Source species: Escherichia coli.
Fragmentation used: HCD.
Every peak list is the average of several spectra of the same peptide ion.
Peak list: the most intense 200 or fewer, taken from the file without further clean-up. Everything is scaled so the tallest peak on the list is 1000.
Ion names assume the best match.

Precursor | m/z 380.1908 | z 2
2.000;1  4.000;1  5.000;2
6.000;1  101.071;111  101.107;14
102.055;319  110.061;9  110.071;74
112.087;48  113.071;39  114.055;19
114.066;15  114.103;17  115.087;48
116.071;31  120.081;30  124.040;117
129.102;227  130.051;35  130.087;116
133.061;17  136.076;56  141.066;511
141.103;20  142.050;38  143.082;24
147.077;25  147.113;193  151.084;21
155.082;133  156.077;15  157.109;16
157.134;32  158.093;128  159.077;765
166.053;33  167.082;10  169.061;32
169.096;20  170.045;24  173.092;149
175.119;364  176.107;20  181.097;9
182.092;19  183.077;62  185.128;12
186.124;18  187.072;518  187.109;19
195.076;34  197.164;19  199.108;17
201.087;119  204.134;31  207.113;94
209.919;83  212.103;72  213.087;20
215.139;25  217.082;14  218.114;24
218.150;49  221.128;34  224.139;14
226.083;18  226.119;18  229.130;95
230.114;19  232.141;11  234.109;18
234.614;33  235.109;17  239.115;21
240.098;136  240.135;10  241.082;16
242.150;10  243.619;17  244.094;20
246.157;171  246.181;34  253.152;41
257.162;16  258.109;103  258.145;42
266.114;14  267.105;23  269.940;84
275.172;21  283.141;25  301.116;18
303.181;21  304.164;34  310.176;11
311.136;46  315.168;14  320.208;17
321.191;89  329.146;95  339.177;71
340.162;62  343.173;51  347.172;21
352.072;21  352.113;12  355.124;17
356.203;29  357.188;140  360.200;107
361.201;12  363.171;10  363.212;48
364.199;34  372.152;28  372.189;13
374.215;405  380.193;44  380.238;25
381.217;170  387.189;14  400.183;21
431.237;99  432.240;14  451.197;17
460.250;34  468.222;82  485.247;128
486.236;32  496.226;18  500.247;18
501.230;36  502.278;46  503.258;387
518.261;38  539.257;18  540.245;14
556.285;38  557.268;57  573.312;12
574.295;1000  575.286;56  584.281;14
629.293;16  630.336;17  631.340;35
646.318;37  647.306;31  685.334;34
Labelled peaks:
- 159.077: a(2)
- 187.072: b(2)
- 175.119: y(1)
- 102.055: a(1)
- 246.157: y(2)
- 240.098: b(3)-18
- 485.247: y(6)-17
- 158.093: y(1)-17
- 360.200: y(4)
- 258.109: b(3)
- 431.237: y(5)
- 229.130: y(2)-17
- 329.146: b(4)
- 343.173: y(4)-17
- 112.087: R-17 immonium
- 311.136: b(4)-18
- 502.278: y(6)
- 380.193: precursor(2+)
- 556.285: y(7)-17
- 169.061: b(2)-18
- 400.183: b(5)
- 303.181: y(3)
- 230.114: a(3)
- 630.336: y(8)
- 157.109: y(1)-18
- 432.240: y(5) M+1
- 372.189: a(5)
- 361.201: y(4) M+1
- 573.312: y(7)
Possible identities: {"EGAAAGGAR": "99%"}
PTMs: none | Chemical formula: C29H50N12O12 | Bonds covered: 8 of 8 | Protein match: GTP pyrophosphokinase (relA, P0AG20) | Species: Escherichia coli | Order taken from the database: none